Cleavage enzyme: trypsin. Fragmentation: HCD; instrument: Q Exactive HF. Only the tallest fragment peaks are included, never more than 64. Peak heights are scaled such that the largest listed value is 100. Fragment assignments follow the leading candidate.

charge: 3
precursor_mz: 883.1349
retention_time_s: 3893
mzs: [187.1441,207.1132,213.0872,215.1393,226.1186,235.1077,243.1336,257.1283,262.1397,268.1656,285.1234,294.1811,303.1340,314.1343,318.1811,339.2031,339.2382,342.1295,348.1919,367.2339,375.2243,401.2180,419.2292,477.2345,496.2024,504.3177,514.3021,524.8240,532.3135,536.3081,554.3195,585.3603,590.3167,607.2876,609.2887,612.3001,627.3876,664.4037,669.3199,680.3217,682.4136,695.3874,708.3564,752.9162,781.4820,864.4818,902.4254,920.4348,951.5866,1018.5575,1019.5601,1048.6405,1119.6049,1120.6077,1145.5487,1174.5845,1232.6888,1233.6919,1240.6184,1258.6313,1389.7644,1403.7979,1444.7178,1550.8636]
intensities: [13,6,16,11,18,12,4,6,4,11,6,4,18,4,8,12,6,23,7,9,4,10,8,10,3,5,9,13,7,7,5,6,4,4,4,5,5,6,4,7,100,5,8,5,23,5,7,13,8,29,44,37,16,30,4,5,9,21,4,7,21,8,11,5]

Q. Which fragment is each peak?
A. 262.1397 is y2, 375.2243 is y3, 585.3603 is y5, 682.4136 is y6, 781.4820 is y7, 951.5866 is y9, 1048.6405 is y10, 524.8240 is y10++, 1389.7644 is y13, 695.3874 is y13++, 864.4818 is y16++, 235.1077 is b2, 348.1919 is b3, 477.2345 is b4, 590.3167 is b5, 920.4348 is b9, 1145.5487 is b11, 1258.6313 is b12, 664.4037 is y6-H2O, 902.4254 is b9-H2O, 1240.6184 is b12-H2O, 207.1132 is a2, 213.0872 is internal-PD, 215.1393 is internal-IE-CO, 226.1186 is internal-PQ, 243.1336 is internal-IE, 268.1656 is internal-PGI, 294.1811 is internal-VPP, 339.2031 is internal-PQL, 342.1295 is internal-PDE, 367.2339 is internal-PGIV, 496.2024 is internal-PDEPG, 536.3081 is internal-PPLLD, 609.2887 is internal-PDEPGI, 680.3217 is internal-PQLPDE

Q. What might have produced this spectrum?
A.
  AYIELGDGTPQLPDEPGIVPPLLDK 99%

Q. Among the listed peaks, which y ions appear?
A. y2, y3, y5, y6, y7, y9, y10, y13 and y16.

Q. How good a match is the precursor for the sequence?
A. The m/z should be 883.1337 in theory, so the error is +1.4 ppm.

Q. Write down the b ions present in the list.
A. b2, b3, b4, b5, b9, b11 and b12.

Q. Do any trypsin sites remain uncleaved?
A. Zero missed sites.